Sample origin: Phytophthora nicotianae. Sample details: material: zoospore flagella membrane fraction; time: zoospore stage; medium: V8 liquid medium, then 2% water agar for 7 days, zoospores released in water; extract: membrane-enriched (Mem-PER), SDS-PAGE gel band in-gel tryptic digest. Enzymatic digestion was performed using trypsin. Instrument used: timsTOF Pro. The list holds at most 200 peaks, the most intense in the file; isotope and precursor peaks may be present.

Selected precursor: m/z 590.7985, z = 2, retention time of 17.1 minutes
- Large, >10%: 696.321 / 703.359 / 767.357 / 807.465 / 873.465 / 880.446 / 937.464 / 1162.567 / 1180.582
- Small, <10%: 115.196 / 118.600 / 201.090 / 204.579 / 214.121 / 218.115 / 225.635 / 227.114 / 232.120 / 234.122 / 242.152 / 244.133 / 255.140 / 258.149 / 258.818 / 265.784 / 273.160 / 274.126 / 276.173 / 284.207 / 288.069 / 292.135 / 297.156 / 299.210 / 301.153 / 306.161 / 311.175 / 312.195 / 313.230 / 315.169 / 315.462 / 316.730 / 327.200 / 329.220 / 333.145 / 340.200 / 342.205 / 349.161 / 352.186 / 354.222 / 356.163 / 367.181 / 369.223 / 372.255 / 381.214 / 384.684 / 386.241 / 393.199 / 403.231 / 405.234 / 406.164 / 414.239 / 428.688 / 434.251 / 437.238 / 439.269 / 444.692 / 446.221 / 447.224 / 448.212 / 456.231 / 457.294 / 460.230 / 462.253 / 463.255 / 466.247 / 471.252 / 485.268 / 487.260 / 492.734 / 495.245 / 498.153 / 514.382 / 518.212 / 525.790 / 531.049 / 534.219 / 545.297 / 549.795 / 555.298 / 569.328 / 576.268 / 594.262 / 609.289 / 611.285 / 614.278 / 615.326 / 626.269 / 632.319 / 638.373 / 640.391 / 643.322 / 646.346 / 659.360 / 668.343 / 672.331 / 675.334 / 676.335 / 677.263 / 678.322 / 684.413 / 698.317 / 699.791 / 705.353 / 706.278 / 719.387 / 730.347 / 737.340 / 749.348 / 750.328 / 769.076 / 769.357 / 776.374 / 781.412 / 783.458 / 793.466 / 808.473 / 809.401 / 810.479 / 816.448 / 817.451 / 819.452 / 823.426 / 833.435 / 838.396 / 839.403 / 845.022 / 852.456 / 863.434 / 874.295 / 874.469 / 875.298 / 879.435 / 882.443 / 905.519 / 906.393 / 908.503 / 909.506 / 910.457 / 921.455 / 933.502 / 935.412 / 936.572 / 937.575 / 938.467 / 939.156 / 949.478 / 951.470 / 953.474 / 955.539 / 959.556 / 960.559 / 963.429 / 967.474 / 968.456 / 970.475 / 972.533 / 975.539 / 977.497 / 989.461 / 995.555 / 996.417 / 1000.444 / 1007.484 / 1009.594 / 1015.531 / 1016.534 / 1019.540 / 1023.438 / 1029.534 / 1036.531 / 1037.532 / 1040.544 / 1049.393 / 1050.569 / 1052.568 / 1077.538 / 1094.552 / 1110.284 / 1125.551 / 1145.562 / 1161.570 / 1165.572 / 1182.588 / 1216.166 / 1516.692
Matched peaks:
  306.161 y_2
  405.234 y_3
  462.253 y_4
  609.289 y_5
  696.321 y_6
  767.357 y_7
  880.446 y_8
  937.464 y_9
  1036.531 y_10
  244.133 b_3
  301.153 b_4
  414.239 b_5
  485.268 b_6
  776.374 b_9
  632.319 y_6-CH4SO
  703.359 y_7-CH4SO
  749.348 y_7-H2O
  750.328 y_7-NH3
  816.448 y_8-CH4SO
  873.465 y_9-CH4SO
  460.230 y_9-H2O^2
  972.533 y_10-CH4SO
  273.160 a_4
  386.241 a_5
  1180.582 prec
  214.121 int GVG
  242.152 int GIA
  463.255 y_4+i
  817.451 y_8-CH4SO+i
  874.469 y_9-CH4SO+i
  938.467 y_9+i
ID: SGVGIASM(ox)GVMR (0.99)
Mods: oxidation on M8
Molecular formula: C47H85N15O16S2
Calculated mass: 1179.5740 Da
Backbone bonds with an ion: 9 of 11
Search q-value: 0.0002
Neutral mass: 1179.582 Da